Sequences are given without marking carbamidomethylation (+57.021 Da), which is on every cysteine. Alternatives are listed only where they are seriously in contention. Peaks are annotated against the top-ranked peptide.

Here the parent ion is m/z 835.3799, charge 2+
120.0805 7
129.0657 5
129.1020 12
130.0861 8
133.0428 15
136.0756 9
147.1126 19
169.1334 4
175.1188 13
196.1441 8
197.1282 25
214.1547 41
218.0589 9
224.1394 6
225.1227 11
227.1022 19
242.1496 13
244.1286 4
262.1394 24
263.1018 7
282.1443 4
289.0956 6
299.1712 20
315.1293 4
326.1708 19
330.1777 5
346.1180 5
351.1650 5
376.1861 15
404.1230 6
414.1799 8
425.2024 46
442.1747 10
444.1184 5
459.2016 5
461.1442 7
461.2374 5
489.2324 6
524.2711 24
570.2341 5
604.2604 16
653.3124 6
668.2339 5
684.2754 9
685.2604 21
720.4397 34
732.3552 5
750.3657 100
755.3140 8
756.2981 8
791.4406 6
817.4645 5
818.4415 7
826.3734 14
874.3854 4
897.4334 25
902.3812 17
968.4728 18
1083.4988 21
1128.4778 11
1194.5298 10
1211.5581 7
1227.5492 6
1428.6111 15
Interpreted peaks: 147.11: y1 +K, 262.14: y2 +D, 425.20: y3 +Y, 524.27: y4 +V, 653.31: y5 +E, 750.37: y6 +P, 897.43: y7 +F, 968.47: y8 +A, 1083.50: y9 +D, 1211.56: y10 +Q, 1428.61: y12 +GC, 242.15: b2 +QL, 299.17: b3 +G, 459.20: b4 +C, 129.10: y1-H2O, 130.09: y1-NH3, 244.13: y2-H2O, 732.36: y6-H2O, 1194.53: y10-NH3, 224.14: b2-H2O, 225.12: b2-NH3, 282.14: b3-NH3, 442.17: b4-NH3, 570.23: b5-NH3, 684.28: b6-H2O, 685.26: b6-NH3, 755.31: b7-H2O, 756.30: b7-NH3, 902.38: b8-H2O, 1128.48: b10-H2O, 1227.55: b11-H2O, 214.15: a2, 826.37: prec-H2O²⁺, 218.06: internal-GC, 227.10: internal-PE, 289.10: internal-CQ, 315.13: internal-QDA, 326.17: internal-PEV, 346.12: internal-GCQ, 404.12: internal-CQD, 461.14: internal-GCQD, 489.23: internal-PEVY, 604.26: internal-PEVYD, 120.08: imm. F, 133.04: imm. C(cam), 136.08: imm. Y
Putative peptide: QLGCQDAFPEVYDK
Probability correct: 0.99
Chemical formula: C73H108N18O25S | Theoretical neutral mass: 1668.7454 Da | Share of listed intensity explained: 80% | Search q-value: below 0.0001 | Observed mass: 1668.745 Da | Residues the ladder does not order: Q1-L2

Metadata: Organism(s): Mus musculus. Proteolysis: trypsin. Fragmentation by HCD; spectra measured on Orbitrap Exploris 480.